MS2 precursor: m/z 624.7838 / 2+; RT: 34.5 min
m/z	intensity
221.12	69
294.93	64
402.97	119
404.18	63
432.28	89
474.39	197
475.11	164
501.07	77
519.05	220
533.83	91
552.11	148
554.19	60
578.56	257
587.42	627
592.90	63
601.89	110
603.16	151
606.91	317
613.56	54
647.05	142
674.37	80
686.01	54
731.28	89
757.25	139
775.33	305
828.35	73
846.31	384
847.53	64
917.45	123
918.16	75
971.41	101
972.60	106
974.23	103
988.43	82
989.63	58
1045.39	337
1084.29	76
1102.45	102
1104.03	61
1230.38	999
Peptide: GYGPGSGAGAAAAGGAG (0.99)
Modified residues: none; Chemical formula: C51H77N17O20; Share of listed intensity explained: 41%; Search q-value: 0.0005; Species: Nephila pilipes; Observed mass: 1247.553 Da
Peak annotations: [(402.97, "y6"), (474.39, "y7"), (971.41, "y14"), (221.12, "b2"), (432.28, "b5"), (519.05, "b6"), (647.05, "b8"), (775.33, "b10"), (846.31, "b11"), (917.45, "b12"), (988.43, "b13"), (1045.39, "b14"), (1102.45, "b15"), (501.07, "b6-H2O"), (757.25, "b10-H2O"), (828.35, "b11-H2O"), (1084.29, "b15-H2O"), (989.63, "b13 isotope")]

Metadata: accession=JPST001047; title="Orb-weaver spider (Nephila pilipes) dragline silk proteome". The sample was sourced from Nephila pilipes. The digesting enzyme was trypsin. What were the spectra measured on? LTQ Orbitrap. The fragment scans are low resolution (about ±0.5 m/z).